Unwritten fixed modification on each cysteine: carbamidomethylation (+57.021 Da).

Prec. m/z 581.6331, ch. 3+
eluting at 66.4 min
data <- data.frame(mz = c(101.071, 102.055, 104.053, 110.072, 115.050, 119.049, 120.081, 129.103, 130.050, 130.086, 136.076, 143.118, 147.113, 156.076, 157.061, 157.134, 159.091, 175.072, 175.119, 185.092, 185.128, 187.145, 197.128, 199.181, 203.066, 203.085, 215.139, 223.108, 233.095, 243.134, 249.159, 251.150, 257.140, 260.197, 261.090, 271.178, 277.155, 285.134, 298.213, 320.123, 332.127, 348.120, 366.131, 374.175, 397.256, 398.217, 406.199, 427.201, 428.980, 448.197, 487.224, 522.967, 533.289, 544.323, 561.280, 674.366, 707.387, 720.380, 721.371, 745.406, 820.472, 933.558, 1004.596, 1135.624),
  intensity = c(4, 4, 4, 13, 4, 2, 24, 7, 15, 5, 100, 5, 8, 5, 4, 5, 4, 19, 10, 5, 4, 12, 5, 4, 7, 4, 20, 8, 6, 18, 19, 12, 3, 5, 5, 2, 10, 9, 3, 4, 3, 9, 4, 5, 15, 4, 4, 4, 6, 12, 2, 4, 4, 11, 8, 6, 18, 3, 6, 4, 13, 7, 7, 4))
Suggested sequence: DSYLEMALLYFHLK - confident
Mods: none
Monoisotopic mass: 1741.8749 Da
Precursor error: +1.5 ppm
Explained intensity: 77%
Cleavages seen: 11 of 13
Source protein: Cilia- and flagella-associated protein 54 (CFAP54, Q96N23)
Position in protein: 2653-2666
Neutral mass: 1741.877 Da
Residues whose order the peaks leave open: D1-S2, L4-E5
Peaks accounted for: immonium E (102.055) | immonium M (104.053) | immonium H (110.072) | immonium F (120.081) | y(1)-H2O (129.103) | y(1)-NH3 (130.086) | immonium Y (136.076) | y(1) (147.113) | int AL-CO (157.134) | a(2) (175.072) | int AL (185.128) | b(2) (203.066) | int MA (203.085) | int LE-CO (215.139) | int EM-CO (233.095) | int LE (243.134) | int YL-CO (249.159) | int HL (251.150) | int FH-CO (257.140) | y(2) (260.197) | int EM (261.090) | int YL (277.155) | int FH (285.134) | int ALL (298.213) | int EMA (332.127) | b(3)-H2O (348.120) | b(3) (366.131) | int LEM (374.175) | y(3) (397.256) | int FHL (398.217) | int YLE (406.199) | int YFH (448.197) | y(4) (544.323) | int LYFH (561.280) | y(5) (707.387) | y(6) (820.472) | y(7) (933.558) | y(8) (1004.596) | y(9) (1135.624)

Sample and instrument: Sample: Homo sapiens. Digestion was done with trypsin. The technique used to fragment the peptides was HCD.